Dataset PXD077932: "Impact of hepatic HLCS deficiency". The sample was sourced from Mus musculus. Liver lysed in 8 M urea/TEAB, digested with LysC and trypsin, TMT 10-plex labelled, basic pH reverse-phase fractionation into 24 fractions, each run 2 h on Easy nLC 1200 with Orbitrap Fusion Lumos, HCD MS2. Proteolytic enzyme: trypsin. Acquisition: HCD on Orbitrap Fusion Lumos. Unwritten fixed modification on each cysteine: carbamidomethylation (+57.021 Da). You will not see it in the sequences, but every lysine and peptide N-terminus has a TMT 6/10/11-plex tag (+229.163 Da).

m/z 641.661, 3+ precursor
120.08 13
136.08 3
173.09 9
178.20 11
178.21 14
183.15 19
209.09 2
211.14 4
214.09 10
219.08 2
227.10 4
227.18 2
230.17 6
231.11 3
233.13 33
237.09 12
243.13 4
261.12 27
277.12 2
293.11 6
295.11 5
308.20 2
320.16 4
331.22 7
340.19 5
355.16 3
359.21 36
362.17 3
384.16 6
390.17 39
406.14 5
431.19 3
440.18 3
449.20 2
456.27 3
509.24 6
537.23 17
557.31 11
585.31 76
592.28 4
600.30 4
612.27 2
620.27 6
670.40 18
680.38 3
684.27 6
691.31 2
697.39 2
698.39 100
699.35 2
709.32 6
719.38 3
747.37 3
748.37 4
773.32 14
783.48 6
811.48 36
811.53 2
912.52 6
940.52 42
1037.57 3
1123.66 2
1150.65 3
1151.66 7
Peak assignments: imm. F 120.08; imm. Y 136.08; y2-CH4SO 173.09; int(PI-CO) 183.15; int(PE-H2O) 209.09; int(PI) 211.14; y2-H2O 219.08; int(PE) 227.10; int(LL) 227.18; intact tag 230.17; int(PY-CO) 233.13; y2 237.09; int(EL) 243.13; int(PY) 261.12; int(EF) 277.12; int(YE) 293.11; int(FM[Oxidation]) 295.11; int(PIP) 308.20; y3-CH4SO 320.16; a1 331.22; int(PEL) 340.19; b1 359.21; y3 384.16; int(PYE) 390.17; int(YEF) 440.18; y4-CH4SO 449.20; b2 456.27; int(PYEF) 537.23; a3 557.31; b3 585.31; int(PIPYE) 600.30; y5-CH4SO 612.27; a4 670.40; b4-H2O 680.38; int(PYEFM[Oxidation]) 684.27; b4 698.39; y6-CH4SO 709.32; int(PIPYEF) 747.37; y6 773.32; a5 783.48; b5 811.48; a6 912.52; b6 940.52; b7 1037.57; b8 1150.65
Top hit: EPELLEPIPYEFM[Oxidation]A (near certain, 99%)
PTMs: oxidation on M13 | Chemical formula: C87[13C]4H136N15[15N]O27S | Calculated monoisotopic mass: 1921.9586 Da | Intensity explained: 87% | Organism: Mus musculus | Residues whose order the peaks leave open: P9-E11, M13-A14